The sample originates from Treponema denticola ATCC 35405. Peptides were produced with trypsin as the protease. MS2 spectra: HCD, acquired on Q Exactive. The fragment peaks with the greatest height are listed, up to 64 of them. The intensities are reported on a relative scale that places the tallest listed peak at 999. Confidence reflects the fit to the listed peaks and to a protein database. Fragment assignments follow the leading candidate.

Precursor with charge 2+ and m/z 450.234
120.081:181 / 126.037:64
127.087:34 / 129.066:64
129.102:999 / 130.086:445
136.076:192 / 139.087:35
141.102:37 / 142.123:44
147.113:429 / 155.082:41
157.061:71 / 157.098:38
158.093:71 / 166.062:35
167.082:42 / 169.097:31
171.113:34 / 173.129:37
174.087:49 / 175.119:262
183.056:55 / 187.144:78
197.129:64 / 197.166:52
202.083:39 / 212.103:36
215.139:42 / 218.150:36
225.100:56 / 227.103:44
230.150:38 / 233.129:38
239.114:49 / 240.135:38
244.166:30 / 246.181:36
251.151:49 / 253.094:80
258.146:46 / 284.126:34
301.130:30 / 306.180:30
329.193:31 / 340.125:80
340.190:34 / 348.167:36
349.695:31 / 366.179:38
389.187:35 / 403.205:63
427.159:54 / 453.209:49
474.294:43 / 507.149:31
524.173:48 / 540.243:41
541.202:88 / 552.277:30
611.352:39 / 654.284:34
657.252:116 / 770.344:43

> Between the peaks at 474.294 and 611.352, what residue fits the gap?
Here the gap is 137.058, a match for histidine (H) with its residue mass of 137.059.

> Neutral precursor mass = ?
M = (m/z − 1.00728) × 2 = 898.453 Da.

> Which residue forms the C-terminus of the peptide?
K (lysine).

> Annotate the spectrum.
147.113	y1
246.181	y2
474.294	y4
611.352	y5
306.180	y5^2+
349.695	y6^2+
202.083	b2
541.202	b5
654.284	b6
129.102	y1-H2O
130.086	y1-NH3
524.173	b5-NH3
174.087	a2
340.125	SHD internal
366.179	HDL internal
427.159	SSHD internal
453.209	SHDL internal

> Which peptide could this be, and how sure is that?
NSSHDLVK
Reliability: 99%